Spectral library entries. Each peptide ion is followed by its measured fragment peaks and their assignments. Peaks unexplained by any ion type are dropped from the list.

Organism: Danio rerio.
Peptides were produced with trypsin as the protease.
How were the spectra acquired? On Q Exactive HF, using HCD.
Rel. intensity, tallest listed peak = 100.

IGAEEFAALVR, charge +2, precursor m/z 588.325
171.113 76 b2
175.119 28 y1
242.150 32 b3
458.304 37 y4
529.345 45 y5
676.415 70 y6
805.456 95 y7
934.497 61 y8
1005.530 32 y9
1062.555 100 y10
P(correct): 0.99

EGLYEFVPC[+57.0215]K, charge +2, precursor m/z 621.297
404.196 100 y3
503.268 13 y4
650.329 16 y5
779.368 20 y6
942.427 18 y7
P(correct): 0.99

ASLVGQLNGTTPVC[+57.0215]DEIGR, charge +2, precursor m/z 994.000
175.119 10 y1
232.141 21 y2
254.150 47 b3-H2O
272.161 18 b3
474.267 14 y4
589.291 10 y5
669.392 11 b7
945.446 100 y8
1147.543 14 y10
1204.560 59 y11
1318.606 70 y12
1431.687 36 y13
1616.768 37 y15
P(correct): 0.99